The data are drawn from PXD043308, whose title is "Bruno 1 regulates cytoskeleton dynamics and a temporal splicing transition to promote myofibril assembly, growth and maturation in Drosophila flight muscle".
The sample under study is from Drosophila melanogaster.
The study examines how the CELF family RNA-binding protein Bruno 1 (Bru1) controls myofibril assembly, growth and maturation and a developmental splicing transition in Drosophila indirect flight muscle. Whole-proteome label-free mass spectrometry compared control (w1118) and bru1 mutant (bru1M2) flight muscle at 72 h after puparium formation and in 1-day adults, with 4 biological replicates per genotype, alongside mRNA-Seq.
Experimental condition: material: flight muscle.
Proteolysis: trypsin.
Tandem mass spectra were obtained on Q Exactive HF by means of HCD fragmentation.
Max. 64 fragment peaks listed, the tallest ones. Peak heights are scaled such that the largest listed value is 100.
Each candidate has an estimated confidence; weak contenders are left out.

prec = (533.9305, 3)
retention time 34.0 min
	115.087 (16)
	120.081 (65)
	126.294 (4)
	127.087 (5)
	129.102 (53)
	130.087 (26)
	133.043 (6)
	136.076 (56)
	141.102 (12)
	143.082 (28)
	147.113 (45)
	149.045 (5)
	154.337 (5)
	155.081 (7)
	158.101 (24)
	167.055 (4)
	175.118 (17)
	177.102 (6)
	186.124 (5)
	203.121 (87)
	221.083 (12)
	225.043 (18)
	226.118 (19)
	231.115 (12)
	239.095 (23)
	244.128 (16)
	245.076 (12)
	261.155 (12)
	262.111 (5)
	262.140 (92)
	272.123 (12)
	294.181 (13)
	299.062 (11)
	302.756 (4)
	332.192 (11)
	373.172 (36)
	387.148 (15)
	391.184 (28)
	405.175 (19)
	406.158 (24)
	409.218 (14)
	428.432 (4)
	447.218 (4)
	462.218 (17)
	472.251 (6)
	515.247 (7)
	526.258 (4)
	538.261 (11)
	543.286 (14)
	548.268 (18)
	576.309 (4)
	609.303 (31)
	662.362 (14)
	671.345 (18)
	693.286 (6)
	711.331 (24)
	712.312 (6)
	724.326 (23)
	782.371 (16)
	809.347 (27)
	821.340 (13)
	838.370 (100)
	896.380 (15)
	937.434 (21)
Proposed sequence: K[Carbamidomethyl]TGQAAGFAYTDANK [weak]; else [Carbamidomethyl]-KTGQAAGFAYTDANK [very weak]
Same sequence; the site is what is uncertain.
Source protein: Cytochrome c-2 (Cyt-c-p, P84029)
Species: Drosophila melanogaster
Peak annotations, assuming the first: y1 at 147.113; y2 at 261.155; y3 at 332.192; y4 at 447.218; y5 at 548.268; y6 at 711.331; y7 at 782.371; b4 at 472.251; b5 at 543.286; b7 at 671.345; y1-H2O at 129.102; y1-NH3 at 130.087; y2-NH3 at 244.128; b5-NH3 at 526.258; Imm-F at 120.081; Imm-Y at 136.076